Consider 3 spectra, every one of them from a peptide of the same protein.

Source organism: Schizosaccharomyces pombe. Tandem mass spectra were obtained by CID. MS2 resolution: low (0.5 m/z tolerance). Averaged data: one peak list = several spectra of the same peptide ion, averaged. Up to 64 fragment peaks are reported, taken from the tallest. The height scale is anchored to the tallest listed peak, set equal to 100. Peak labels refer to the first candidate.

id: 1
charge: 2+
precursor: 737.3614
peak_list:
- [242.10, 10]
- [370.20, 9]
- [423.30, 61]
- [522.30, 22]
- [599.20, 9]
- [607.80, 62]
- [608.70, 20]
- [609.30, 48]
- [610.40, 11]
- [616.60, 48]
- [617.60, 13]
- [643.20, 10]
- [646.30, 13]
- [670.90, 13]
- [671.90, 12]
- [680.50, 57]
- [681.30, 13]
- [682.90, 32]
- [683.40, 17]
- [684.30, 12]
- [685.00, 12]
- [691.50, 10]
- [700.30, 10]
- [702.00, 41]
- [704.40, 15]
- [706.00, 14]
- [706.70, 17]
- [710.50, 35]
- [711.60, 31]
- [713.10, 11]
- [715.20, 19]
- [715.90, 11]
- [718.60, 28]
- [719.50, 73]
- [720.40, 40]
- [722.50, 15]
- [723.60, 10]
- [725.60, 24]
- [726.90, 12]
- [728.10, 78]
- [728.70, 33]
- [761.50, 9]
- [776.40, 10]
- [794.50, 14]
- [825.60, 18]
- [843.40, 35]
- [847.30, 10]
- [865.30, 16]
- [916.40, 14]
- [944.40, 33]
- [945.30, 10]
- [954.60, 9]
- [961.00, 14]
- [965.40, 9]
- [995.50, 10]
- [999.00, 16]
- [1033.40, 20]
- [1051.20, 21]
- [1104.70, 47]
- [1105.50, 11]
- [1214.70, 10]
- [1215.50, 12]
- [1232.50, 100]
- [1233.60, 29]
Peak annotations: 242.10 (b2), 370.20 (b3), 423.30 (y3), 522.30 (y4), 609.30 (y5), 610.40 (y5 isotope), 616.60 (y10 2+), 680.50 (y6), 728.10 (parent-H2O 2+), 776.40 (b6-H2O), 794.50 (b6), 843.40 (y7), 847.30 (b7-H2O), 865.30 (b7), 944.40 (y8), 945.30 (y8 isotope), 1033.40 (b9-H2O), 1104.70 (y9), 1105.50 (y9 isotope), 1215.50 (y10-NH3), 1232.50 (y10), 1233.60 (y10 isotope)
Matches:
1. IQQC[Carbamidomethyl]TYASVFTR - secure

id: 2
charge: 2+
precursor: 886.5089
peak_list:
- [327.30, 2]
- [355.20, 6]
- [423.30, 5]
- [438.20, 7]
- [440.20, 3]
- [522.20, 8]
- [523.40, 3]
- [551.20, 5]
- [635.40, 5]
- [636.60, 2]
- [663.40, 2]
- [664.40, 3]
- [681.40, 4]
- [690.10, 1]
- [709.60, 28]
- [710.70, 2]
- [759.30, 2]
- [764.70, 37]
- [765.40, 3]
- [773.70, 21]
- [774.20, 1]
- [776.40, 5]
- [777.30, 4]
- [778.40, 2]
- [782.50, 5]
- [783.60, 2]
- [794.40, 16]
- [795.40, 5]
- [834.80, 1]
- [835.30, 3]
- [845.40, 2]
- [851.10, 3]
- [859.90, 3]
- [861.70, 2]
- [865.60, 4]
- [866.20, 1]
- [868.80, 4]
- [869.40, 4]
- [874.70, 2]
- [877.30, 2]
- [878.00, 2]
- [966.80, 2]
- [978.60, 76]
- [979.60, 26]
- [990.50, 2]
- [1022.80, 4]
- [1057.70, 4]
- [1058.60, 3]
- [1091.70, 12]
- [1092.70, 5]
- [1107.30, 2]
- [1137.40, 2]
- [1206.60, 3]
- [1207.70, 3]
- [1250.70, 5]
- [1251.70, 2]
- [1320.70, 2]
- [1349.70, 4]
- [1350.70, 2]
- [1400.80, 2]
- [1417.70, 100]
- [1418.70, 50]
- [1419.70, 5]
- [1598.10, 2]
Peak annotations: 327.30 (a3), 355.20 (b3), 423.30 (y3), 522.20 (y4), 635.40 (y5), 636.60 (y5 isotope), 663.40 (b6-H2O), 664.40 (b6-NH3), 681.40 (b6), 709.60 (y12 2+), 764.70 (y13-H2O 2+), 765.40 (y6-NH3), 773.70 (y13 2+), 776.40 (b7-H2O), 782.50 (y6), 783.60 (y6 isotope), 794.40 (b7), 795.40 (b7 isotope), 978.60 (y8), 979.60 (y8 isotope), 990.50 (b9), 1091.70 (y9), 1092.70 (y9 isotope), 1206.60 (y10), 1207.70 (y10 isotope), 1250.70 (b11), 1251.70 (b11 isotope), 1320.70 (y11), 1349.70 (b12), 1350.70 (b12 isotope), 1400.80 (y12-NH3), 1417.70 (y12), 1418.70 (y12 isotope)
Matches:
1. LLQPNDIPVFIVTFR - secure

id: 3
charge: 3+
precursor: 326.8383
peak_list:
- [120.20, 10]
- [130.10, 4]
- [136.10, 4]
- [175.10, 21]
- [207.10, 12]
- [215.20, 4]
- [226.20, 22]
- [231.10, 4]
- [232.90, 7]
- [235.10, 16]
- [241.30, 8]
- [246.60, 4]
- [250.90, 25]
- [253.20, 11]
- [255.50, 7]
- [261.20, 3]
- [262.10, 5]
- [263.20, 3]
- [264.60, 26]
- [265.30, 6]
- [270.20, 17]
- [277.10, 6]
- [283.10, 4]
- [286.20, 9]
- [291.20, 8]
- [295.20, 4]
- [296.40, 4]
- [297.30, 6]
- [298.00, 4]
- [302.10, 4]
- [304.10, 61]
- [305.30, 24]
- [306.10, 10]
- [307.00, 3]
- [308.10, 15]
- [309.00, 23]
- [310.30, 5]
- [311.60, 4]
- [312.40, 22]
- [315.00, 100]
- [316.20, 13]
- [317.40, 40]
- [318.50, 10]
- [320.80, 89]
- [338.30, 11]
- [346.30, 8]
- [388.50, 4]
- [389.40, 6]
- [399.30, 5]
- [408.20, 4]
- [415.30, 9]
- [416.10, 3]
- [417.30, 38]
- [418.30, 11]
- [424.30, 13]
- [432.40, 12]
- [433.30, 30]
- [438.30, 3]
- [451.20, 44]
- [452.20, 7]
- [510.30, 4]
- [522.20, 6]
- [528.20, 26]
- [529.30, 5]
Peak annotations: 120.20 (imm. F), 175.10 (y1), 226.20 (y3 2+), 264.60 (b4 2+), 270.20 (b2), 304.10 (y2), 320.80 (parent-H2O 3+), 338.30 (b5 2+), 399.30 (b3), 433.30 (y6 2+), 451.20 (y3), 452.20 (y3 isotope), 528.20 (b4), 529.30 (b4 isotope)
Matches:
1. LREEFER - secure

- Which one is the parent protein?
  Mitochondrial import inner membrane translocase subunit tim44 (tim44, O60084).

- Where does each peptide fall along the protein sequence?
  LREEFER (177-183), LLQPNDIPVFIVTFR (352-366), IQQCTYASVFTR (389-400).

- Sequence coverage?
  The sequence coverage is 34 of 427 residues, equal to 8%.